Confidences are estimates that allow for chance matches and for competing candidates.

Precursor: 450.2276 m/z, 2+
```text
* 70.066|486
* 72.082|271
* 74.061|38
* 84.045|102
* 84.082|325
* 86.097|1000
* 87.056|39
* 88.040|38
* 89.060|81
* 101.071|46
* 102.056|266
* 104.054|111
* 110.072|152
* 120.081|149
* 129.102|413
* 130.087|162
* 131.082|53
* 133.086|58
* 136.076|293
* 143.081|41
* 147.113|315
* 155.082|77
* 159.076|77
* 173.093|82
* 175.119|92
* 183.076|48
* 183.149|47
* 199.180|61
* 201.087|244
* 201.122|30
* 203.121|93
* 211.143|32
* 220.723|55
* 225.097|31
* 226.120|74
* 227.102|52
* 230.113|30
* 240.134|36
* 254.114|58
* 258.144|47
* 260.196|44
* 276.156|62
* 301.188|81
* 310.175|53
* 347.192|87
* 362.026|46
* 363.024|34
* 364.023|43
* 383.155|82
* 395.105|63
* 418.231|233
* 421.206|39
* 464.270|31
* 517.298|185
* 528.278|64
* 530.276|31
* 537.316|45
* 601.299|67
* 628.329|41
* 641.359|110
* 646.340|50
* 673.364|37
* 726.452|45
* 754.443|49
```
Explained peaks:
m/z 147.113: y(1)
m/z 276.156: y(2)
m/z 347.192: y(3)
m/z 418.231: y(4)
m/z 517.298: y(5)
m/z 646.340: y(6)
m/z 183.076: b(2)
m/z 254.114: b(3)
m/z 383.155: b(4)
m/z 129.102: y(1)-18
m/z 130.087: y(1)-17
m/z 258.144: y(2)-18
m/z 628.329: y(6)-18
m/z 84.045: a(1)
m/z 155.082: a(2)
m/z 226.120: a(3)
m/z 72.082: imm(V)
m/z 84.082: imm(K-17)
m/z 101.071: imm(Q)
m/z 102.056: imm(E)
Leading candidate: [Gln->pyro-Glu]-QAAEVAAEK
ID confidence: 0.99
Chemical formula: C38H62N10O15 | Matched intensity: 40% | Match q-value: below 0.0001 | From protein: Pre-mRNA-splicing factor RBM22 (RBM22, Q9NW64) | Species: Homo sapiens | Order not shown by the fragments: Q1-A2

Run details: The sample is from Homo sapiens. Proteins were subjected to digestion with trypsin. The peptide ions were fragmented by HCD; the mass spectrometer was Q Exactive HF-X.